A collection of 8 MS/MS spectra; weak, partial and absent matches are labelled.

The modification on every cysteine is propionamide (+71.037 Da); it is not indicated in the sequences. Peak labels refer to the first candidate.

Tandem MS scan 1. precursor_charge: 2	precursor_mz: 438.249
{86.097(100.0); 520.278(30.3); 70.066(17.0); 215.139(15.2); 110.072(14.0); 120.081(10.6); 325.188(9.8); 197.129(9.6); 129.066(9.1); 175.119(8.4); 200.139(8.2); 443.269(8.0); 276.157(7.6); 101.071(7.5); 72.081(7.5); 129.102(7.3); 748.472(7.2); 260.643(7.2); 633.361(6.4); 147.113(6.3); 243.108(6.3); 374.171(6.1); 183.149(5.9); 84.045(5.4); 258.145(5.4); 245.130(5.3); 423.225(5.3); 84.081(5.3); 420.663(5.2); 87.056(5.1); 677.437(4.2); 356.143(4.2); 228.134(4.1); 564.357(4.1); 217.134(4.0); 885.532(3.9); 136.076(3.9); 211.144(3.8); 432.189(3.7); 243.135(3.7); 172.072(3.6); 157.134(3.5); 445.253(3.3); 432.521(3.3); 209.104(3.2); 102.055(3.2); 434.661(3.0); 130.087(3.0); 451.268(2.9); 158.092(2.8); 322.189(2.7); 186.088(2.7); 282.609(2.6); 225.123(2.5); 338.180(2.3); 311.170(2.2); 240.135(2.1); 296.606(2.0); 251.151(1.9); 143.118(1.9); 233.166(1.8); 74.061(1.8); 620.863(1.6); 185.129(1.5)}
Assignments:
70.066,immonium P
84.045,immonium E-H2O
84.081,immonium K-NH3
86.097,immonium L/I
102.055,a1
120.081,immonium F
129.102,y1-H2O
130.087,y1-NH3
147.113,y1
183.149,int LP-CO
211.144,int LP
215.139,a2
217.134,int PF-CO
225.123,b2-H2O
243.135,b2
245.130,int PF
258.145,y2-H2O
260.643,y4^2
276.157,y2
374.171,int PFE
423.225,y3
520.278,y4
633.361,y5
Top candidate: EILPFEK
Certainty: very likely, 85%

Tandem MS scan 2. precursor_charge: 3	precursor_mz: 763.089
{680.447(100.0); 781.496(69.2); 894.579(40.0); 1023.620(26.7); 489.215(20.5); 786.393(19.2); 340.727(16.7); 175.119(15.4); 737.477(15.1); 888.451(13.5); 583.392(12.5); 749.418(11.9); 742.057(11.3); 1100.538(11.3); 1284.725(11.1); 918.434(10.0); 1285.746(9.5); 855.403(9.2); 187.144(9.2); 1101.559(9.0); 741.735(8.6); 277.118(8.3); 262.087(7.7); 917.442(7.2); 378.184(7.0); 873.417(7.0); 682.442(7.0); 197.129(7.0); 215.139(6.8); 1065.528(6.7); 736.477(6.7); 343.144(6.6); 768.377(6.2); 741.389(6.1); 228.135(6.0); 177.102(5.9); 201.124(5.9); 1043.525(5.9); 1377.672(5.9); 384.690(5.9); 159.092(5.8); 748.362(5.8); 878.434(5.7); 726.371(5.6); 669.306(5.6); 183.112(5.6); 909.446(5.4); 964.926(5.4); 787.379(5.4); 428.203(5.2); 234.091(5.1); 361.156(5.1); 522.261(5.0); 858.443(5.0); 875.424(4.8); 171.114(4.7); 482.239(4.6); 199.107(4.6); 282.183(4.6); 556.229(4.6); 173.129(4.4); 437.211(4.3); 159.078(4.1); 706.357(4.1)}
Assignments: no assignments
Top candidate: unassigned

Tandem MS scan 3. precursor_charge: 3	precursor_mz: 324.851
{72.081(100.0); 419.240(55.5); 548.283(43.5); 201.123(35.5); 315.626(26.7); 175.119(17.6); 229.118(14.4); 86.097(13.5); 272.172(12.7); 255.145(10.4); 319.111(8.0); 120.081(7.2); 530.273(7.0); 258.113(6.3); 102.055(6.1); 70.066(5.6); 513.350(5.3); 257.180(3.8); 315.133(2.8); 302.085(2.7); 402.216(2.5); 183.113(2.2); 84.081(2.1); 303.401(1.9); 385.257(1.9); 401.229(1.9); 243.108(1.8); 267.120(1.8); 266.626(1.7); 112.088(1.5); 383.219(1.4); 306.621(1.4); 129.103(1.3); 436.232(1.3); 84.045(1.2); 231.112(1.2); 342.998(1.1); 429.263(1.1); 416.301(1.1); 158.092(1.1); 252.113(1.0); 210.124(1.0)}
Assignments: no assignments
Top candidate: unknown

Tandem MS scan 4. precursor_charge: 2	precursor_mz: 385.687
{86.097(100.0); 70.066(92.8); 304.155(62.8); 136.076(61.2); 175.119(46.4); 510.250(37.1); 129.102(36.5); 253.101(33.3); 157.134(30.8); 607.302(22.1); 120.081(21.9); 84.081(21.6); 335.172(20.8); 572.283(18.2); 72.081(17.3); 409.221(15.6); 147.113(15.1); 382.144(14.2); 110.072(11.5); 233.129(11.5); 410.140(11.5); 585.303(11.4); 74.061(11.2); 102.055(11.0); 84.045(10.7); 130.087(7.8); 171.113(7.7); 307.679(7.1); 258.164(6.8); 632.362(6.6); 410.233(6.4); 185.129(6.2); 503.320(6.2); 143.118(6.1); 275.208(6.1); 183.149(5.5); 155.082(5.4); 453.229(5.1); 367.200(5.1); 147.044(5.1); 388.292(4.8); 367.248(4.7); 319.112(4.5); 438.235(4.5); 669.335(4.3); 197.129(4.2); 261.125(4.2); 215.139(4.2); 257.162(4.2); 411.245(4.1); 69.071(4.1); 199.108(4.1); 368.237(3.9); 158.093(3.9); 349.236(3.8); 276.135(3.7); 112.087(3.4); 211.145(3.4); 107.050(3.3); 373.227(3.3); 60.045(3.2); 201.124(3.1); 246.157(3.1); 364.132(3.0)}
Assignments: no assignments
Top candidate: unidentified

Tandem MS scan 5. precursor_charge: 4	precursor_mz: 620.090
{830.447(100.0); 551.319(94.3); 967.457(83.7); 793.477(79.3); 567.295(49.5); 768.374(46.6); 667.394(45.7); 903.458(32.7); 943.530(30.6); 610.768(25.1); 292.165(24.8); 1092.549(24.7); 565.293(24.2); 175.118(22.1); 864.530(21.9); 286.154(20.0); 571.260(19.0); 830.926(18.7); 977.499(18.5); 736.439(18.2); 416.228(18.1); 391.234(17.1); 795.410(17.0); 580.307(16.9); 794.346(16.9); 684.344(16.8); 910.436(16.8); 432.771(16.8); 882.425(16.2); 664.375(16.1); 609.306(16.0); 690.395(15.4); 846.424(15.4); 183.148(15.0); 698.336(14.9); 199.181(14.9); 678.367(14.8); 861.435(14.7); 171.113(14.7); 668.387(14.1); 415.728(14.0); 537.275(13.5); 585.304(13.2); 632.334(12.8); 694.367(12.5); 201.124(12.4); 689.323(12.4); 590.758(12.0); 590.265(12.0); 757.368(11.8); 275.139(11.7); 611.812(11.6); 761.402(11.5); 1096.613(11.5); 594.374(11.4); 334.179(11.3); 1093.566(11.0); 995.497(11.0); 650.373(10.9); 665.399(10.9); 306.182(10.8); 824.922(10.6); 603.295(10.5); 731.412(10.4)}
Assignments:
275.139,b2-NH3
292.165,b2
391.234,b3
415.728,y7^2
580.307,y10-H2O^2
667.394,y6
690.395,b5
694.367,b12^2
830.447,y7
943.530,y8
Top candidate: YKVWIKPGAEQSFLYGNHVLK
Certainty: very likely, 90%

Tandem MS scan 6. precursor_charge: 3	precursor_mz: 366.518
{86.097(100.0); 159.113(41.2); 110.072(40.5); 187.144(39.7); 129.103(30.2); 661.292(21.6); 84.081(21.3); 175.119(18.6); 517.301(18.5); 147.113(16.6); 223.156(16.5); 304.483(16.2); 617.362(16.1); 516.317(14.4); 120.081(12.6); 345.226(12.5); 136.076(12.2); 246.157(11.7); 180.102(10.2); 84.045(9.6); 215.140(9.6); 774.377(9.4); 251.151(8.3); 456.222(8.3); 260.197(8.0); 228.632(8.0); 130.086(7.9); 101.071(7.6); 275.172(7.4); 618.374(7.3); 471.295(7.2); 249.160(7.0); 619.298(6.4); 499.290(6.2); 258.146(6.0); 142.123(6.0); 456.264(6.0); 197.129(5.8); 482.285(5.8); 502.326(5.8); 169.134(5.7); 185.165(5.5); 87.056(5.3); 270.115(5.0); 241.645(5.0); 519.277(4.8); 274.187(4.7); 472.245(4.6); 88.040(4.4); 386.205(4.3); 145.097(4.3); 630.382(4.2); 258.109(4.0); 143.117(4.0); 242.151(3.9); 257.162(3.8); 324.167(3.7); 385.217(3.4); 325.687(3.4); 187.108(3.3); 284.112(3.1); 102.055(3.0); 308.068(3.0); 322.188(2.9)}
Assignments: no assignments
Top candidate: no peptide assigned

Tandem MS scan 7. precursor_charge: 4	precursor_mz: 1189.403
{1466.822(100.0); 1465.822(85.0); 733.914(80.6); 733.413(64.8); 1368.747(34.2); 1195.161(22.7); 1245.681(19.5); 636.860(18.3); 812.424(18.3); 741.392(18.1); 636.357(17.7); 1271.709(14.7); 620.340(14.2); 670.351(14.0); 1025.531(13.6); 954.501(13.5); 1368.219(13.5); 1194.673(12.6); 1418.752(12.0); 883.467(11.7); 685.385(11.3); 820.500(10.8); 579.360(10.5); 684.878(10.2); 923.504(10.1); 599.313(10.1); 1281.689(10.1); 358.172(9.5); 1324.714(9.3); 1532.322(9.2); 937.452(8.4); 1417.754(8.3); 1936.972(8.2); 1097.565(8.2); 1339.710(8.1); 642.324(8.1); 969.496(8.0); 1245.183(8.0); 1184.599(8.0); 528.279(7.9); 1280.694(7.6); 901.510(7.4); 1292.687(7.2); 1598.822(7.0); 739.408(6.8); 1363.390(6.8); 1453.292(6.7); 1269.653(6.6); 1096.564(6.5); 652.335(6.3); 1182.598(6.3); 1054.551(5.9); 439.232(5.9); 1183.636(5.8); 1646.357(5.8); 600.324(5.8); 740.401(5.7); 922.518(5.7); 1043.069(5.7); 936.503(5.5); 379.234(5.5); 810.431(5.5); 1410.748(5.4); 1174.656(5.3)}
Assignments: no assignments
Top candidate: none found

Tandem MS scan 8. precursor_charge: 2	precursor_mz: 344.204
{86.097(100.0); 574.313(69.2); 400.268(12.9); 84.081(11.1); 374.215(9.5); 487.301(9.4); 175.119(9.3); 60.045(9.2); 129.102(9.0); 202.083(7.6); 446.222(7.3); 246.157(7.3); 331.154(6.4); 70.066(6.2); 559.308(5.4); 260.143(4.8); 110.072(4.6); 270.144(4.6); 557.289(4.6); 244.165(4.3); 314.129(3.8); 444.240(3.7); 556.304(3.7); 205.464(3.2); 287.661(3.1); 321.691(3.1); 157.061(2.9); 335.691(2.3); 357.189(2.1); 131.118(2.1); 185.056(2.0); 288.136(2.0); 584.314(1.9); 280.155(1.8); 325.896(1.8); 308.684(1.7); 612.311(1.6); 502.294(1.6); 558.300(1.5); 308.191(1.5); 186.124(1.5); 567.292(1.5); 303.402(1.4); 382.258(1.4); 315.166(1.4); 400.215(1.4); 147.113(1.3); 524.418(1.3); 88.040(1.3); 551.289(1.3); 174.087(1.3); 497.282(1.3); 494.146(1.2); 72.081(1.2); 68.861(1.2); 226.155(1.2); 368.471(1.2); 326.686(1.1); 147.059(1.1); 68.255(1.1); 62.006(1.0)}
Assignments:
84.081,immonium K-NH3
175.119,y1
186.124,b2
280.155,y6^2
335.691,precursor-NH3^2
357.189,b5
559.308,y6
Top candidate: KGGGGRR
Certainty: toss-up, 50%

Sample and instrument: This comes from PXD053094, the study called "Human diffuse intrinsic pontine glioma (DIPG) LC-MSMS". Organism(s): Homo sapiens. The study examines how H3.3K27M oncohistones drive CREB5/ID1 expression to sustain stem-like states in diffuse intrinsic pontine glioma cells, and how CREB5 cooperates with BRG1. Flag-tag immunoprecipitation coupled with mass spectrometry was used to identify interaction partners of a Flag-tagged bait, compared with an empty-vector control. Sample conditions: material: anti-Flag immunoprecipitate from whole-cell lysate; extract: Flag affinity pull-down, SDS-PAGE gel bands. The proteins underwent trypsin digestion. Setup: Q Exactive HF, HCD.